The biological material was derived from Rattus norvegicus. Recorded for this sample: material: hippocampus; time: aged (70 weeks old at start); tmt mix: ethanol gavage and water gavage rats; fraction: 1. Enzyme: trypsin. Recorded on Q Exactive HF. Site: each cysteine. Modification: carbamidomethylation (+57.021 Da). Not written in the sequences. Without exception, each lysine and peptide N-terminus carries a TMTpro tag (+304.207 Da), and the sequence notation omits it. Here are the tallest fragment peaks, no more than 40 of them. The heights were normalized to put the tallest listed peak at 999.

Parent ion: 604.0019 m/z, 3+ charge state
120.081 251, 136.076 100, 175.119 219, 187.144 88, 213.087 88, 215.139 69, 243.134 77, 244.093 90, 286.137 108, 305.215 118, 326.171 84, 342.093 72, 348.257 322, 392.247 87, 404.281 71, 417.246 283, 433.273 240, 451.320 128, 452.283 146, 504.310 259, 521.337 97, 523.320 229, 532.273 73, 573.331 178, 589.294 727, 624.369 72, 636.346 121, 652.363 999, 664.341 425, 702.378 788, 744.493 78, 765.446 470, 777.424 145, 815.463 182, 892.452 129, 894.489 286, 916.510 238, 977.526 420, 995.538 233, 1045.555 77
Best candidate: FAELETILGDIER (99%)
Modified residues: only the fixed ones
Elemental formula: C75[13C]7H133N17[15N]2O26
Calculated monoisotopic mass: 1808.9845 Da
Share of listed intensity explained: 68%
Bonds covered: 11 of 12
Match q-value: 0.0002
Order not shown by the fragments: I11-E12
Labelled peaks:
120.081 251 "Imm-F", 136.076 100 "?", 175.119 219 "y1", 187.144 88 "TI-CO internal", 213.087 88 "?", 215.139 69 "TI internal", 243.134 77 "EL internal", 244.093 90 "?", 286.137 108 "?", 305.215 118 "tag ion", 326.171 84 "?", 342.093 72 "?", 348.257 322 "?", 392.247 87 "?", 404.281 71 "?", 417.246 283 "y3", 433.273 240 "?", 451.320 128 "?", 452.283 146 "b1", 504.310 259 "?", 521.337 97 "?", 523.320 229 "b2", 532.273 73 "y4", 573.331 178 "?", 589.294 727 "y5", 624.369 72 "a3", 636.346 121 "?", 652.363 999 "b3", 664.341 425 "?", 702.378 788 "y6", 744.493 78 "?", 765.446 470 "b4", 777.424 145 "?", 815.463 182 "y7", 892.452 129 "?", 894.489 286 "b5", 916.510 238 "y8", 977.526 420 "b6-H2O", 995.538 233 "b6", 1045.555 77 "y9"